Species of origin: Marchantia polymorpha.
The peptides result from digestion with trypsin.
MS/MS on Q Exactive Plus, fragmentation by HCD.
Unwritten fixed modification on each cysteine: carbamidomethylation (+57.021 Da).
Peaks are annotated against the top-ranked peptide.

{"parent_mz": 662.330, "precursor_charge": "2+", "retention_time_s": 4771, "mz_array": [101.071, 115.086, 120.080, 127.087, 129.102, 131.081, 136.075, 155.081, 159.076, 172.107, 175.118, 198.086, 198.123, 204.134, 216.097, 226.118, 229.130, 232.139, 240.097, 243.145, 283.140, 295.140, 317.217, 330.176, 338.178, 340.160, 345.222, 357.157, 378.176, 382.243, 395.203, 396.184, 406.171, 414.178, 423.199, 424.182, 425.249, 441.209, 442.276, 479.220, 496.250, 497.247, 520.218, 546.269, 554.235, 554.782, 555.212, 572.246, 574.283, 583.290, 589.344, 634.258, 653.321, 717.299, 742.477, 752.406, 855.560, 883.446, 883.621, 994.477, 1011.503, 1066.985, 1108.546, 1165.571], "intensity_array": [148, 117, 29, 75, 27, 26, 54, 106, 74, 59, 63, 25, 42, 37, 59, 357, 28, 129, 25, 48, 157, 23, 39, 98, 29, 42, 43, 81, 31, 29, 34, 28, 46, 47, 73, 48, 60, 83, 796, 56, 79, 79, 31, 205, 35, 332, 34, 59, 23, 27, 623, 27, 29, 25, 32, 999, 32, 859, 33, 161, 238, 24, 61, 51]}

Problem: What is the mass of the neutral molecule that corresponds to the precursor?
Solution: Mass (neutral) 1322.645 Da, computed as (m/z − 1.00728) × 2.

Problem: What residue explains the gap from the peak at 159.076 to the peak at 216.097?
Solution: The step is 57.021; glycine (G) has residue mass 57.021 and matches it.

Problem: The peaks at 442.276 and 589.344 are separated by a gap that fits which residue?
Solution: Observed 147.068, residue mass 147.068, matched to phenylalanine (F).

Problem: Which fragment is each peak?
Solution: 175.12 -> y1+, 232.14 -> y2+, 345.22 -> y3+, 442.28 -> y4+, 589.34 -> y5+, 752.41 -> y6+, 883.45 -> y7+, 1011.50 -> y8+, 1108.55 -> y9+, 554.78 -> y9++, 1165.57 -> y10+, 583.29 -> y10++, 159.08 -> b2+, 216.10 -> b3+, 441.21 -> b5+, 572.25 -> b6+, 425.25 -> y4-NH3+, 994.48 -> y8-NH3+, 546.27 -> y9-NH3++, 198.09 -> b3-H2O+, 295.14 -> b4-H2O+, 423.20 -> b5-H2O+, 424.18 -> b5-NH3+, 554.24 -> b6-H2O+, 717.30 -> b7-H2O+, 131.08 -> a2+, 653.32 -> prec-H2O++, 127.09 -> int. GP-CO, 155.08 -> int. GP, 198.12 -> int. PQ-CO, 226.12 -> int. PQ, 283.14 -> int. GPQ, 340.16 -> int. GGPQ, 357.16 -> int. PQM, 414.18 -> int. GPQM, 520.22 -> int. PQMY, 101.07 -> Q immonium, 120.08 -> F immonium, 136.08 -> Y immonium

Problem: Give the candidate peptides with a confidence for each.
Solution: {"TGGPQMYFPLGR": "99%"}

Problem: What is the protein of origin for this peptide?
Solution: Peroxidase (AXG93_2956s1350, A0A176WD29), residues 144 to 155.

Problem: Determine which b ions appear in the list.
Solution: b2, b3, b5 and b6.